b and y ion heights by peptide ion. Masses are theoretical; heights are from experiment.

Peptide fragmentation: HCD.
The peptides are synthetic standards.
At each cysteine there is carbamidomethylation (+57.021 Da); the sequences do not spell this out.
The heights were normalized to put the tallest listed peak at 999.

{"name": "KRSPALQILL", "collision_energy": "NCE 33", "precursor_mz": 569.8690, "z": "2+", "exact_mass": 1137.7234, "peakList": [[132.102,60,"y1"],[245.186,350,"y2"],[285.203,20,"b2"],[327.208,80,"b6²⁺"],[358.270,20,"y3"],[372.235,20,"b3"],[391.238,869,"b7²⁺"],[447.780,999,"b8²⁺"],[469.288,10,"b4"],[486.329,10,"y4"],[504.322,180,"b9²⁺"],[540.325,110,"b5"],[653.409,390,"b6"],[767.503,70,"y7"],[781.468,909,"b7"],[894.552,769,"b8"],[1007.636,60,"b9"]]}

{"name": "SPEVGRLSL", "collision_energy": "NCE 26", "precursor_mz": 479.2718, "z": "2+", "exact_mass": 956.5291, "peakList": [[132.102,250,"y1"],[185.092,300,"b2"],[219.134,110,"y2"],[314.135,360,"b3"],[370.208,60,"b7²⁺"],[413.203,110,"b4"],[413.725,200,"b8²⁺"],[435.756,999,"y8²⁺"],[545.341,639,"y5"],[626.326,50,"b6"],[644.409,579,"y6"],[739.410,70,"b7"],[773.452,719,"y7"],[826.442,120,"b8"],[870.504,40,"y8"]]}

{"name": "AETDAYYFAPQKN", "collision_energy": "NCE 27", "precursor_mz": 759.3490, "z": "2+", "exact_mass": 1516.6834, "peakList": [[133.061,30,"y1"],[201.087,410,"b2"],[261.156,260,"y2"],[302.135,90,"b3"],[389.214,40,"y3"],[417.162,120,"b4"],[486.267,999,"y4"],[488.199,160,"b5"],[557.304,360,"y5"],[651.262,90,"b6"],[659.309,20,"y11²⁺"],[704.373,200,"y6"],[814.325,50,"b7"],[867.436,280,"y7"],[961.394,40,"b8"],[1030.499,200,"y8"],[1032.431,40,"b9"],[1101.536,90,"y9"],[1216.563,90,"y10"],[1317.611,120,"y11"]]}

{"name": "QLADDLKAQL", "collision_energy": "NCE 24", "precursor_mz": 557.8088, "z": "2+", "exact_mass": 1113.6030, "peakList": [[132.102,290,"y1"],[242.150,519,"b2"],[260.160,110,"y2"],[313.187,150,"b3"],[331.198,100,"y3"],[428.232,90,"b8²⁺"],[437.237,120,"y8²⁺"],[459.293,270,"y4"],[492.261,210,"b9²⁺"],[493.779,40,"y9²⁺"],[572.377,310,"y5"],[656.325,50,"b6"],[687.404,310,"y6"],[784.420,50,"b7"],[802.430,490,"y7"],[855.457,160,"b8"],[873.468,999,"y8"],[983.516,30,"b9"],[986.552,80,"y9"]]}

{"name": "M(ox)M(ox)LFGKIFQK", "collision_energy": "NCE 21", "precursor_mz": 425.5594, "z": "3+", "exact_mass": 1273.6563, "peakList": [[147.113,88,"y1"],[268.166,118,"y4²⁺"],[295.078,118,"b2"],[332.213,29,"y5²⁺"],[360.724,176,"y6²⁺"],[370.677,59,"b6²⁺"],[408.162,88,"b3"],[422.240,294,"y3"],[427.219,59,"b7²⁺"],[434.258,999,"y7²⁺"],[490.800,588,"y8²⁺"],[500.753,29,"b8²⁺"],[535.324,235,"y4"],[555.231,59,"b4"],[564.318,264,"y9²⁺"],[612.252,59,"b5"],[720.440,59,"y6"],[740.347,59,"b6"]]}